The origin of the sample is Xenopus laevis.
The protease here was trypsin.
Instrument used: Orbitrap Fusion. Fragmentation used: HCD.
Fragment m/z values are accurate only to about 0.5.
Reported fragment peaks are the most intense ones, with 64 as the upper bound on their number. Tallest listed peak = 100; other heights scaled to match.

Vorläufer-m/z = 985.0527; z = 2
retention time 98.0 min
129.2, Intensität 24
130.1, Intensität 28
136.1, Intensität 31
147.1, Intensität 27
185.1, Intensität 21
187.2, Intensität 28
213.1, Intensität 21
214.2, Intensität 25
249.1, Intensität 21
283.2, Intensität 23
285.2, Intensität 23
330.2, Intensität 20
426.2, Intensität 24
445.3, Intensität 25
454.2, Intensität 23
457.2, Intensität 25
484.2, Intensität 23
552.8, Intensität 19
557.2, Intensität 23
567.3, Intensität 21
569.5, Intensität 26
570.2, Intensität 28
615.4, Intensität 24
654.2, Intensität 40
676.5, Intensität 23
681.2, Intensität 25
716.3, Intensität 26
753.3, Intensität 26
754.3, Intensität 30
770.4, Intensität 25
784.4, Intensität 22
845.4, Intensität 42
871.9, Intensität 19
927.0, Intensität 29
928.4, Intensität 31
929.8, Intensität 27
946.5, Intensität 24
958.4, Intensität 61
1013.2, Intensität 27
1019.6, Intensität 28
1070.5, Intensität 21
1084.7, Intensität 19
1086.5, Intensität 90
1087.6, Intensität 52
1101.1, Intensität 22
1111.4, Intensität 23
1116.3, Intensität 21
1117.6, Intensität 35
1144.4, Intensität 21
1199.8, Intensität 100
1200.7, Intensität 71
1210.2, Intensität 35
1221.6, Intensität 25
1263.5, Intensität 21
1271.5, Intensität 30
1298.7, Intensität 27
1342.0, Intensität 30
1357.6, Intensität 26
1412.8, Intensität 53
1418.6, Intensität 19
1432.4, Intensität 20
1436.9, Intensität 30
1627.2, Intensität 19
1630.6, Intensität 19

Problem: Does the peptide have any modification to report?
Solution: No, none to report.

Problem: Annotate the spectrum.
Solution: y1 +K 147.1; y5 445.3; y7 +AV 615.4; y8 +T 716.3; y9 +E 845.4; y10 +L 958.4; y11 +Q 1086.5; y12 +I 1199.8; y13 +V 1298.7; y14 +N 1412.8; b3 +TLD 330.2; b6 +GGL 557.2; b8 +NV 770.4; y1-H2O 129.2; y1-NH3 130.1; b5-H2O 426.2; b7-NH3 654.2; b8-NH3 753.3; a2 187.2; y11 isotope 1087.6; y12 isotope 1200.7

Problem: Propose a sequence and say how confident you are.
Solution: TLDGGLNVIQLETAVGAAVK
Match confidence: very strong, 99%

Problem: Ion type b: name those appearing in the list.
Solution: b3, b6 and b8.

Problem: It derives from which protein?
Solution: UTP--glucose-1-phosphate uridylyltransferase (XELAEV_18026509mg, A0A974CVQ8), residues 358 to 377; number of other genes with the same peptide: 1.

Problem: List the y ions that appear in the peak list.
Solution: y1, y5, y7, y8, y9, y10, y11, y12, y13 and y14.